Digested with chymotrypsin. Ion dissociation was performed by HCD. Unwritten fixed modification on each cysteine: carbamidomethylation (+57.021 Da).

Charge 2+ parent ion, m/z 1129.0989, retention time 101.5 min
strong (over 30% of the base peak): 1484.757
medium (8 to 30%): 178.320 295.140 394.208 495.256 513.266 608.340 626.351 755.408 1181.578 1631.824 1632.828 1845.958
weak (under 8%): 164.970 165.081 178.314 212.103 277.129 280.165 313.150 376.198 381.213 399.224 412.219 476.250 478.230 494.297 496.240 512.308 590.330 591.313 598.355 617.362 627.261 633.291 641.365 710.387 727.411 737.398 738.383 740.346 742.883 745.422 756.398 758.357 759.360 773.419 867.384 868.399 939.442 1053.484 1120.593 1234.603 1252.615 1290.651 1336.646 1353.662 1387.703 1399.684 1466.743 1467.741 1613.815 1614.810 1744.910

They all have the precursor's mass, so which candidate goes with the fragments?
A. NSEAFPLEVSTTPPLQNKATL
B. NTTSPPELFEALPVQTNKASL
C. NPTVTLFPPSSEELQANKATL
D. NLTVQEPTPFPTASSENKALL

The peptide is NPTVTLFPPSSEELQANKATL (C). How many b and y ions does each candidate match? 1 for A, 0 for B, 16 for C and 1 for D.

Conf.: highly likely, 90%
Peaks accounted for:
y(14): 1484.757
y(15) 13C: 1632.828
y(15): 1631.824
b(6)-H2O: 608.340
b(3)-H2O: 295.140
b(4)-H2O: 394.208
b(5)-H2O: 495.256
b(5): 513.266
b(6): 626.351
b(7)-H2O: 755.408
y(17): 1845.958
b(7): 773.419
y(14)-NH3: 1467.741
y(13): 1387.703
b(12)-H2O: 1252.615
b(2): 212.103
y(14)-H2O: 1466.743
b(7)-NH3: 756.398
y(16): 1744.910
b(4): 412.219
y(7): 745.422
y(14)++: 742.883
b(3): 313.150
b(5)-NH3: 496.240
y(15)-NH3: 1614.810
y(12): 1290.651
int(PTVT): 399.224
a(6): 598.355
b(13): 1399.684
y(6): 617.362
int(PTVTL): 512.308
y(7)-H2O: 727.411
y(15)-H2O: 1613.815
int(PPSSEE): 627.261